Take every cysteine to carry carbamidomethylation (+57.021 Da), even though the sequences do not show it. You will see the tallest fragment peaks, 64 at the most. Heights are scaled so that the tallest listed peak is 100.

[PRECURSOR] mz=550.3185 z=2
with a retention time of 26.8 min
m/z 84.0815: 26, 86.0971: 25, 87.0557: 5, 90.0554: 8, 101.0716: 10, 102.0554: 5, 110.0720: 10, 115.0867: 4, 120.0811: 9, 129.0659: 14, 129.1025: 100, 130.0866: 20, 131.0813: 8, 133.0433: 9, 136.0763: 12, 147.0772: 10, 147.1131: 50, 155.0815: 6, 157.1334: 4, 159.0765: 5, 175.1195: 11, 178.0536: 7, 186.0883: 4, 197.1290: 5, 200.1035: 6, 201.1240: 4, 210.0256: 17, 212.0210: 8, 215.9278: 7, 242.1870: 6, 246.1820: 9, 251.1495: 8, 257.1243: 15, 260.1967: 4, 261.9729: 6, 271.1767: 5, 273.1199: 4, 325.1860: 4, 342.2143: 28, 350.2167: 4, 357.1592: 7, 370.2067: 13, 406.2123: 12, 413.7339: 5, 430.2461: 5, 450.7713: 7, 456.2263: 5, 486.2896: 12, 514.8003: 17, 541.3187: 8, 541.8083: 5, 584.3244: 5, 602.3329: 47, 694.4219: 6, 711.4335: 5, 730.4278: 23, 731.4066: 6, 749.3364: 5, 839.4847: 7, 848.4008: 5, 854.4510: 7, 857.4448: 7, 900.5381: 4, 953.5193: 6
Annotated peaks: y1 147.1131; y2 246.1820; y3 406.2123; y5 602.3329; y6 730.4278; y8 900.5381; y8^2 450.7713; y9^2 486.2896; y10^2 514.8003; b2 129.0659; b3 200.1035; b4 257.1243; b5 370.2067; b8 694.4219; b9 854.4510; b10 953.5193; y1-H2O 129.1025; y1-NH3 130.0866; a2 101.0716; a5 342.2143; parent-H2O^2 541.3187; parent-NH3^2 541.8083; GAG internal 186.0883; PV internal 197.1290; LK internal 242.1870; PVC internal 357.1592; PVCV internal 456.2263; imm. K-NH3 84.0815; imm. L/I 86.0971; imm. C(cam) 133.0433
Proposed sequence: AGAGLKPVCVK
Estimated confidence: confident, 99%
Alternatives: none
Modifications: only the fixed ones
Error: +0.5 ppm
Backbone bonds with an ion: 9 of 10
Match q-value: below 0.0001
Species: Ectocarpus siliculosus
Order not fixed by the main ion series: P7-V8

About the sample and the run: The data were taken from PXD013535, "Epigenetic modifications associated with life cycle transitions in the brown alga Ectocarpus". The sample was taken from Ectocarpus siliculosus. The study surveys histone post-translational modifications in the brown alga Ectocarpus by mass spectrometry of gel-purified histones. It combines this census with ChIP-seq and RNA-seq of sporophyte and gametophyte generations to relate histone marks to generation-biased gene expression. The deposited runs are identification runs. Conditions of this sample: strain: Ec32; material: histones from isolated nuclei; extract: acid-extracted histones, SDS-PAGE gel band, protease digest. Peptides were produced with trypsin as the protease. MS instrument: Q Exactive HF-X | fragmentation: HCD.